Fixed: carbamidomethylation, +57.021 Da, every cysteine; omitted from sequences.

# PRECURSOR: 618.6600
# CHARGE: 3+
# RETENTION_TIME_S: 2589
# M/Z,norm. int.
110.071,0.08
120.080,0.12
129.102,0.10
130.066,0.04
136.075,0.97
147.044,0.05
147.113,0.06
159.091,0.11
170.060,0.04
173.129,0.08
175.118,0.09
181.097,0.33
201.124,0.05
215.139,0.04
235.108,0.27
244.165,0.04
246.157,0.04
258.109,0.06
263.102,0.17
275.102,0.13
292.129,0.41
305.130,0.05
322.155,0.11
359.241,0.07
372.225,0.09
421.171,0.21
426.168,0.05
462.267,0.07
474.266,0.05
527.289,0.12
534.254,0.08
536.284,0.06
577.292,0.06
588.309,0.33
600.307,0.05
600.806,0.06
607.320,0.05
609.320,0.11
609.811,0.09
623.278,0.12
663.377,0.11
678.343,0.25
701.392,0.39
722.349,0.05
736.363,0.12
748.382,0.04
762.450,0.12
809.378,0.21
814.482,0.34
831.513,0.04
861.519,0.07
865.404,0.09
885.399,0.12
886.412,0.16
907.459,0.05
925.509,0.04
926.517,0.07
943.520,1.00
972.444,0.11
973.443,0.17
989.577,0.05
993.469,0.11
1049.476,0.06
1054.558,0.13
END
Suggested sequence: HNLEELEQVVYKPQK (secure, 99%)
Modified residues: none; Chemical formula: C83H132N22O26; Theoretical neutral mass: 1852.9683 Da; Mass error: -5.5 ppm; Matched intensity: 23%; Backbone bonds with an ion: 8 of 14; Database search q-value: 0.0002; From protein: Antiviral innate immune response receptor RIG-I (RIGI, O95786); Residues: 444-458; Organism: Homo sapiens; Order taken from the database: H1-E5, Y11-K12, P13-Q14
Peak labels: [(147.113, "y1"), (372.225, "y3"), (663.377, "y5"), (762.450, "y6"), (861.519, "y7"), (989.577, "y8"), (623.278, "b5"), (736.363, "b6"), (865.404, "b7"), (993.469, "b8"), (129.102, "y1-H2O"), (110.071, "imm H"), (136.075, "imm Y")]
Looks chimeric with: DFYMTDSISR/2 at m/z 617.77, with y1 175.118, b2 263.102, b3 426.168, y4 462.267, y5 577.292, y6 678.343, y7 809.378, y8 972.444

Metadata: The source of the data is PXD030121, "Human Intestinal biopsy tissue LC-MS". The origin of the sample is Homo sapiens. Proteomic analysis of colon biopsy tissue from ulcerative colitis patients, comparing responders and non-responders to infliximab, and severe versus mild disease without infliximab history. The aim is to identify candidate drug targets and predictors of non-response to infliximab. The sample: material: colon biopsy tissue; clinical group: severe ulcerative colitis; treatment: none (no infliximab history). Proteolysis: trypsin. Instrument: Orbitrap Exploris 480 (fragmentation by HCD).